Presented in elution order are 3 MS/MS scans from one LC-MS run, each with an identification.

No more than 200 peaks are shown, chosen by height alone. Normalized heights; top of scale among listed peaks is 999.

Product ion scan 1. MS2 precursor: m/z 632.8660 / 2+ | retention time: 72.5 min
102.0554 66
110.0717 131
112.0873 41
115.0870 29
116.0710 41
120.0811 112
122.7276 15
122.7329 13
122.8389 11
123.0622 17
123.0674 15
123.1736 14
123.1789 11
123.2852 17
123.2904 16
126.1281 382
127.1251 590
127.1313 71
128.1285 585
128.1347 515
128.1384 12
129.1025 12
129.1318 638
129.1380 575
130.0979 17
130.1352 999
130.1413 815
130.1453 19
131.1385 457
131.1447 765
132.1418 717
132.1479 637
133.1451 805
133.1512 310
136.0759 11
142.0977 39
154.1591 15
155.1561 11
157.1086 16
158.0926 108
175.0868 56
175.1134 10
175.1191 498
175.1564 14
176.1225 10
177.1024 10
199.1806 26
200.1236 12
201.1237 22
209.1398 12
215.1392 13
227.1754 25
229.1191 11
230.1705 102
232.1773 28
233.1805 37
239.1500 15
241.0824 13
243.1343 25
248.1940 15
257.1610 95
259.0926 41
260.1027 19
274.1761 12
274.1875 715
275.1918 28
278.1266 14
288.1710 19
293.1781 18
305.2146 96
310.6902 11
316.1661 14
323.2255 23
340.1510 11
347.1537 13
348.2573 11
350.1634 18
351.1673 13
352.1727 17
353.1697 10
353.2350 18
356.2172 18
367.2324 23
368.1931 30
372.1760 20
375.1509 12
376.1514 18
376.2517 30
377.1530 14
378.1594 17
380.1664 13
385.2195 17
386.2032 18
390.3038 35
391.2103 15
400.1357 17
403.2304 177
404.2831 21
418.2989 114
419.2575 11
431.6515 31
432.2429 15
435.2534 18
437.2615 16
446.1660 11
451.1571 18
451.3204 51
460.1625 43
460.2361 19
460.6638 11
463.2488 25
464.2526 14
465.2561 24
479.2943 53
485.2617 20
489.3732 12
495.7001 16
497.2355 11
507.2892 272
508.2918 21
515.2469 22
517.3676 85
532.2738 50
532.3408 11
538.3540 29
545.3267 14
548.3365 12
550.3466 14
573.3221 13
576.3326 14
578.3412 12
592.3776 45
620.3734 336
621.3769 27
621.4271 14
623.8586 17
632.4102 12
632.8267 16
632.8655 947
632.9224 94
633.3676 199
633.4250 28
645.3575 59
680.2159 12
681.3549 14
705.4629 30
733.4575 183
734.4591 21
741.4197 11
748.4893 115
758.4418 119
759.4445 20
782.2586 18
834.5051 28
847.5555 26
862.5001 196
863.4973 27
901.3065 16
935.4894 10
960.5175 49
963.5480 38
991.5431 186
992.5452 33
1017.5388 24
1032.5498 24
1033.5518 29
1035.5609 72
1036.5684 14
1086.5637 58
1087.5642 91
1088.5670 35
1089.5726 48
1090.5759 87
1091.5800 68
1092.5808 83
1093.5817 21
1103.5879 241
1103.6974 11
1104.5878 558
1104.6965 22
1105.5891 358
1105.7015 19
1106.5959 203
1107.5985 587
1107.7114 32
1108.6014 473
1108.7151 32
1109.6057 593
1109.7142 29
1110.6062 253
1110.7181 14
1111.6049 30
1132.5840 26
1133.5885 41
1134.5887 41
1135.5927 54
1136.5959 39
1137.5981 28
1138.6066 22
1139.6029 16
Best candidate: [+304.2071]-W[+15.9949]LIEEVR
Confidence in the match: 0.90
Modified residues: a TMTpro tag on the N-terminus and oxidation on W1
Chemical formula: C52[13C]7H94N12[15N]2O16
Monoisotopic mass: 1263.7148 Da
Neutral mass: 1263.717 Da
Identified fragments: imm E (102.0554), imm R-NH3 (112.0873), reporter (126.1281), reporter (127.1251), reporter (127.1313), reporter (128.1285), reporter (128.1347), reporter (128.1384), reporter (129.1318), reporter (129.1380), reporter (130.1352), reporter (130.1413), reporter (130.1453), reporter (131.1385), reporter (131.1447), reporter (132.1418), reporter (132.1479), reporter (133.1451), reporter (133.1512), y1-H2O (157.1086), y1-NH3 (158.0926), y1 (175.1191), y1 13C (176.1225), y2-NH3 (257.1610), y2 (274.1875), y2 13C (275.1918), intact tag (305.2146), int(LIE) (356.2172), int(IEE) (372.1760), y3-H2O (385.2195), y3-NH3 (386.2032), y3 (403.2304), a1 (479.2943), int(LIEE) (485.2617), b1 (507.2892), b1 13C (508.2918), y4-NH3 (515.2469), y4 (532.2738), a2 (592.3776), b2 (620.3734), b2 13C (621.3769), parent-H2O 2+ (623.8586), parent 2+ (632.8655), parent 2+ 13C (633.3676), y5 (645.3575), a3 (705.4629), b3 (733.4575), b3 13C (734.4591), y6-NH3 (741.4197), y6 (758.4418), y6 13C (759.4445), a4 (834.5051), b4 (862.5001), b4 13C (863.4973), a5 (963.5480), b5 (991.5431), b5 13C (992.5452)

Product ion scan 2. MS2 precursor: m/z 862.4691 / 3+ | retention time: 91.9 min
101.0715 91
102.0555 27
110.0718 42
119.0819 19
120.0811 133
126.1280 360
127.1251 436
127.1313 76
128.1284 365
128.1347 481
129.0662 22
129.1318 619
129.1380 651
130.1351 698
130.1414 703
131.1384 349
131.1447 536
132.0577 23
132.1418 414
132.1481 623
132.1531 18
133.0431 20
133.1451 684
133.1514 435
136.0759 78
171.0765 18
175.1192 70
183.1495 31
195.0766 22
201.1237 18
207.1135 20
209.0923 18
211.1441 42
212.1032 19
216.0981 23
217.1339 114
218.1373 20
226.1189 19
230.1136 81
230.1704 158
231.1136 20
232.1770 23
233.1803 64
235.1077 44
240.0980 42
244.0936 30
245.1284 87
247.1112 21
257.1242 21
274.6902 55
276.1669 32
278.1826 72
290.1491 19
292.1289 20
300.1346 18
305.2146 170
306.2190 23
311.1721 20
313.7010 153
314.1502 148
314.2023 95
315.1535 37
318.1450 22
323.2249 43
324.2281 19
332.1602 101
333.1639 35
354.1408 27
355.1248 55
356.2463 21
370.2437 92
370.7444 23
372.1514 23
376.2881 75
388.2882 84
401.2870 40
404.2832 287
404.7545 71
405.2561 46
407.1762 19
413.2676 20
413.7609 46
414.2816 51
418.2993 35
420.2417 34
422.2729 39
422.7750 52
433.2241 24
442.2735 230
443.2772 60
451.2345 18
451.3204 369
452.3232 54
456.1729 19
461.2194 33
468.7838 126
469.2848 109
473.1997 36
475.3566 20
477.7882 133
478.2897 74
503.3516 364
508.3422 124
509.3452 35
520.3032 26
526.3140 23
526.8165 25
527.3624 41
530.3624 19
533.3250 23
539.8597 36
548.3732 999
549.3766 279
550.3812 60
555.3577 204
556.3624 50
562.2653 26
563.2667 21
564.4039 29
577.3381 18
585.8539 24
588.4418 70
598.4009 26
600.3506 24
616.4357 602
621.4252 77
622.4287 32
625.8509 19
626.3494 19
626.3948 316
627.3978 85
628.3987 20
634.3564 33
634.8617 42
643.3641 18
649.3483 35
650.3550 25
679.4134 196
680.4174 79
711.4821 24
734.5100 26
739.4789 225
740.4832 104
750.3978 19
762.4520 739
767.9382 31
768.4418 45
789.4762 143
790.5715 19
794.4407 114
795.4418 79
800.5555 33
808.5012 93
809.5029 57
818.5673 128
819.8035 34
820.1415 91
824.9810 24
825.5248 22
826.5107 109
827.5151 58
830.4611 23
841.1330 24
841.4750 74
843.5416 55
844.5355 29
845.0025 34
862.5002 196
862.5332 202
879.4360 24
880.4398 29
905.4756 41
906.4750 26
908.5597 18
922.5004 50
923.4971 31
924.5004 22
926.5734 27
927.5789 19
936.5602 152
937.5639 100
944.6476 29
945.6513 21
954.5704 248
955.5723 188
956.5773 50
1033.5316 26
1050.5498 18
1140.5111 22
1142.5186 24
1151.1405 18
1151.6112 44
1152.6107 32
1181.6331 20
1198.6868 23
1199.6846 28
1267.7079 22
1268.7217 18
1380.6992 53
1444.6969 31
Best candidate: [+304.2071]-HLALSQPFSFTQQDMPK[+304.2071] at M+2
Confidence in the match: 0.99
Modified residues: a TMTpro tag on the N-terminus and a TMTpro tag on K17
Chemical formula: C105[13C]14H185N25[15N]4O32S
Monoisotopic mass: 2582.3812 Da
Protein's organism: Homo sapiens
Neutral mass: 2584.385 Da (M+2 peak)
Identified fragments: imm Q (101.0715), imm H (110.0718), imm F (120.0811), reporter (126.1280), reporter (127.1251), reporter (127.1313), reporter (128.1284), reporter (128.1347), reporter (129.1318), reporter (129.1380), reporter (130.1351), reporter (130.1414), reporter (131.1384), reporter (131.1447), reporter (132.1418), reporter (132.1481), reporter (132.1531), reporter (133.1451), reporter (133.1514), int(LS) (201.1237), int(FS-CO) (207.1135), int(TQ-H2O) (212.1032), int(SQ) (216.0981), int(PF-CO) (217.1339), int(PF-CO) 13C (218.1373), int(QP) (226.1189), int(TQ) (230.1136), int(FS) (235.1077), int(QD) (244.0936), int(PF) (245.1284), int(QQ) (257.1242), y2 2+ (274.6902), b2 2+ (278.1826), intact tag (305.2146), intact tag 13C (306.2190), b3 2+ (313.7010), int(PFS-H2O) (314.1502), b3 2+ 13C (314.2023), int(PFS-H2O) 13C (315.1535), int(PFS) (332.1602), int(PFS) 13C (333.1639), b4 2+ (370.2437), b4 2+ 13C (370.7444), int(QQD) (372.1514), b5-H2O 2+ (404.7545), b5-H2O 2+ 13C (405.2561), b5 2+ (413.7609), a1 (414.2816), b1 (442.2735), b1 13C (443.2772), y1 (451.3204), y1 13C (452.3232), b6-H2O 2+ (468.7838), b6-H2O 2+ 13C (469.2848), int(TQQD) (473.1997), b6 2+ (477.7882), b6 2+ 13C (478.2897), b7 2+ (526.3140), b7 2+ 13C (526.8165), a2 (527.3624), y2-H2O (530.3624), y2 (548.3732), y2 13C (549.3766), y2 13C2 (550.3812), b2 (555.3577), b2 13C (556.3624), a3 (598.4009), b3 (626.3948), b3 13C (627.3978), b3 13C2 (628.3987), b9-H2O 2+ (634.3564), b9-H2O 2+ 13C (634.8617), b9 2+ (643.3641), y3 (679.4134), y3 13C (680.4174), a4 (711.4821), b4 (739.4789), b4 13C (740.4832), y4 (794.4407), y4 13C (795.4418), b5-H2O (808.5012), b5-H2O 13C (809.5029), b5 (826.5107), b5 13C (827.5151), y5-NH3 (905.4756), y5-NH3 13C (906.4750), y5 (922.5004), y5 13C (923.4971), y5 13C2 (924.5004), a6 (926.5734), a6 13C (927.5789), b6-H2O (936.5602), b6-H2O 13C (937.5639), b6 (954.5704), b6 13C (955.5723), b6 13C2 (956.5773), y6-NH3 (1033.5316), y6 (1050.5498), y7 (1151.6112), y7 13C (1152.6107), b8 (1198.6868), b8 13C (1199.6846), b9-H2O (1267.7079), b9-H2O 13C (1268.7217)

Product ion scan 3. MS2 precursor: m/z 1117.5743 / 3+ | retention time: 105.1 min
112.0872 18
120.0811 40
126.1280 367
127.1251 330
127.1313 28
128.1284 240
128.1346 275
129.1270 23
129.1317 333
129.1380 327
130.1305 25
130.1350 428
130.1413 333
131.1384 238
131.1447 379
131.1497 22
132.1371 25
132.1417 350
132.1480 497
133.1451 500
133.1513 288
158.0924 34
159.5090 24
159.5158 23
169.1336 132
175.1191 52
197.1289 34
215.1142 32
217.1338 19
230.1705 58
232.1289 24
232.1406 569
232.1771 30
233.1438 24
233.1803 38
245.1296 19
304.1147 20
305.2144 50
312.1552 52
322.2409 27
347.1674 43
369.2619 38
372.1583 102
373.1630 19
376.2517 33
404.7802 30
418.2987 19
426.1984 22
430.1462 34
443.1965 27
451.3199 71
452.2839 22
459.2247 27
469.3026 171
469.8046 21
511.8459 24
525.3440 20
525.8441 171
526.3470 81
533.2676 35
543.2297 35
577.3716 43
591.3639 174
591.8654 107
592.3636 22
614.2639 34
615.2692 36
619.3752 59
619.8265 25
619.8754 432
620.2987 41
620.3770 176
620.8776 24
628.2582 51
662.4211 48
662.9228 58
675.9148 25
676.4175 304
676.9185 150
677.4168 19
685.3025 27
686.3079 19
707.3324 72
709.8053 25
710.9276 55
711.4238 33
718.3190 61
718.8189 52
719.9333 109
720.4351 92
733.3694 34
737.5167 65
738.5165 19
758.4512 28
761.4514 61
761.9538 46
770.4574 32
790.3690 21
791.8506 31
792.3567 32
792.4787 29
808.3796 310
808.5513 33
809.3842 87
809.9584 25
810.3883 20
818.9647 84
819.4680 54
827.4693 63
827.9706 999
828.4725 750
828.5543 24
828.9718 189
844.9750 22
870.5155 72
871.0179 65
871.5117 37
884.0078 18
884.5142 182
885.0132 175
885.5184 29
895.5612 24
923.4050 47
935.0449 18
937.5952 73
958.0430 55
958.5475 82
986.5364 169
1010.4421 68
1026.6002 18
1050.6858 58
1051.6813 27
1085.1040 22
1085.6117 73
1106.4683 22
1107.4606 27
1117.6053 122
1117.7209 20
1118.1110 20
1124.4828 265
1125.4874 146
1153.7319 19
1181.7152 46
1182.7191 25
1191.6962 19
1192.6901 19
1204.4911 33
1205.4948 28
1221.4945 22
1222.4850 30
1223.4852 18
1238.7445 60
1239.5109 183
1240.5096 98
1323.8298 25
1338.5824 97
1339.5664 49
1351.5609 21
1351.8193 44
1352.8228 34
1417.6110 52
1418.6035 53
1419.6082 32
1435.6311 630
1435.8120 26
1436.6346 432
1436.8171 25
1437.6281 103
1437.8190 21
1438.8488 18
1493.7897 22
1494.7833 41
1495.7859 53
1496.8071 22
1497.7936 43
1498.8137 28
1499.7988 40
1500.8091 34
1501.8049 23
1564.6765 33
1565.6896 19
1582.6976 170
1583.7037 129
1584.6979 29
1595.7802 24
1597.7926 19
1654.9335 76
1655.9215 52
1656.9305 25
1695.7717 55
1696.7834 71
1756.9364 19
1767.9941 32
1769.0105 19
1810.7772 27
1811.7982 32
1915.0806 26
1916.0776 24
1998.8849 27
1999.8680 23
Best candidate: [+304.2071]-K[+304.2071]AELMGISTDIFPVDNSDTSSSVDGR at M+1
Confidence in the match: 0.99
Modified residues: a TMTpro tag on the N-terminus and a TMTpro tag on K1
Chemical formula: C130[13C]14H235N33[15N]4O51S
Monoisotopic mass: 3348.7004 Da
Protein's organism: Homo sapiens
Neutral mass: 3349.701 Da (M+1 peak)
Identified fragments: imm R-NH3 (112.0872), imm F (120.0811), reporter (126.1280), reporter (127.1251), reporter (127.1313), reporter (128.1284), reporter (128.1346), reporter (129.1270), reporter (129.1317), reporter (129.1380), reporter (130.1305), reporter (130.1350), reporter (130.1413), reporter (131.1384), reporter (131.1447), reporter (131.1497), reporter (132.1371), reporter (132.1417), reporter (132.1480), reporter (133.1451), reporter (133.1513), y1-NH3 (158.0924), int(PV-CO) (169.1336), y1 (175.1191), int(PV) (197.1289), y2-NH3 (215.1142), y2 (232.1406), y2 13C (233.1438), int(LM) (245.1296), int(STD) (304.1147), intact tag (305.2144), int(PVD) (312.1552), y3 (347.1674), b1 2+ (369.2619), b2 2+ (404.7802), int(PVDN) (426.1984), int(FPVD) (459.2247), b3 2+ (469.3026), b3 2+ 13C (469.8046), b4 2+ (525.8441), b4 2+ 13C (526.3470), y5 (533.2676), b5 2+ (591.3639), b5 2+ 13C (591.8654), b5 2+ 13C2 (592.3636), b6 2+ (619.8754), y6 (620.2987), b6 2+ 13C (620.3770), b6 2+ 13C2 (620.8776), int(PVDNSD) (628.2582), b7 2+ (676.4175), b7 2+ 13C (676.9185), b7 2+ 13C2 (677.4168), y7 (707.3324), y14-NH3 2+ (709.8053), b8-H2O 2+ (710.9276), b8-H2O 2+ 13C (711.4238), y14 2+ (718.3190), y14 2+ 13C (718.8189), b8 2+ (719.9333), b8 2+ 13C (720.4351), b1 (737.5167), b1 13C (738.5165), b9-H2O 2+ (761.4514), b9-H2O 2+ 13C (761.9538), b9 2+ (770.4574), y8-H2O (790.3690), y15 2+ (791.8506), y15 2+ 13C (792.3567), y8 (808.3796), b2 (808.5513), y8 13C (809.3842), y8 13C2 (810.3883), b10-H2O 2+ (818.9647), b10-H2O 2+ 13C (819.4680), b10 2+ (827.9706), b10 2+ 13C (828.4725), b10 2+ 13C2 (828.9718), b11 2+ (884.5142), b11 2+ 13C (885.0132), b11 2+ 13C2 (885.5184), y9 (923.4050), b3 (937.5952), b12 2+ (958.0430), b12 2+ 13C (958.5475), y10 (1010.4421), b4 (1050.6858), b4 13C (1051.6813), y11-H2O (1106.4683), y11-NH3 (1107.4606), y11 (1124.4828), y11 13C (1125.4874), a5 (1153.7319), b5 (1181.7152), b5 13C (1182.7191), y12-H2O (1221.4945), y12-NH3 (1222.4850), y12-NH3 13C (1223.4852), b6 (1238.7445), y12 (1239.5109), y12 13C (1240.5096), a7 (1323.8298), y13 (1338.5824), b7 (1351.8193), b7 13C (1352.8228), y14-H2O (1417.6110), y14-NH3 (1418.6035), y14-NH3 13C (1419.6082), y14 (1435.6311), y14 13C (1436.6346), y14 13C2 (1437.6281), b8 (1438.8488), y15-H2O (1564.6765), y15-H2O 13C (1565.6896), y15 (1582.6976), y15 13C (1583.7037), y15 13C2 (1584.6979), b10 (1654.9335), y16 (1695.7717), y16 13C (1696.7834), b12 (1915.0806), b12 13C (1916.0776), y19 (1998.8849)

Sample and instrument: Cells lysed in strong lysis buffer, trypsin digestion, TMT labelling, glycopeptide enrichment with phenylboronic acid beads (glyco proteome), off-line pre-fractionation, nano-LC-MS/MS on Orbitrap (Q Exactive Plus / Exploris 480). Recorded for this sample: organism: Homo sapiens; influenza A virus; strain: A549; material: cells; fraction: F14. Digestion was done with trypsin. These are HCD spectra.